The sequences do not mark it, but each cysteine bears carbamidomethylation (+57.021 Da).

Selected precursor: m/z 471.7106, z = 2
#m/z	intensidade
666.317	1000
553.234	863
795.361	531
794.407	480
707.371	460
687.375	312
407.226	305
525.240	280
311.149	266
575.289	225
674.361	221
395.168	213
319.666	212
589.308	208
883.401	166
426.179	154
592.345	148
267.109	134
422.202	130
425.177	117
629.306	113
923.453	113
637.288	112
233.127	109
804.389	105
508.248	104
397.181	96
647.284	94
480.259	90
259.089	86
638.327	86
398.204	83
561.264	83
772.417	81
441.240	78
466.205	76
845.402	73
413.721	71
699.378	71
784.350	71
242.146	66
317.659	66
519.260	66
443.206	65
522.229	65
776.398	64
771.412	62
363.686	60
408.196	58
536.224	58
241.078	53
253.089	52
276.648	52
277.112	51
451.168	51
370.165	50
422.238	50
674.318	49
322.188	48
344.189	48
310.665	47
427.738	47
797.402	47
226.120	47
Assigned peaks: 784.350 (y6), 425.177 (b4), 553.234 (b5 +Q), 666.317 (b6 +I), 795.361 (b7 +E), 259.089 (y2-H2O), 637.288 (y5-H2O), 397.181 (a4), 525.240 (a5), 638.327 (a6), 395.168 (int(EHQ)), 466.205 (int(AEHQ)), 508.248 (int(EHQI))
Best match: SAEHQIEE
Estimated probability: 95%
Modifications: none
Elemental formula: C38H59N11O17
Precursor mass error: -2.5 ppm
Explained intensity: 38%
Source protein: Ketol-acid reductoisomerase (NADP(+)) (ilvC, B8GXW2)
Organism: Caulobacter vibrioides
Neutral mass: 941.407 Da
Peptide ends: one end was not made by the enzyme
Residues whose order the peaks leave open: S1-A2, E3-H4

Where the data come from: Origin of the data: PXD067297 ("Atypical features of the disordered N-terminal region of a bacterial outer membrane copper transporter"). Species of origin: Caulobacter vibrioides NA1000. Conditions of this sample: strain: NA1000; medium: PYE. Proteolysis was carried out with trypsin. Mass spectrometer used: timsTOF Pro.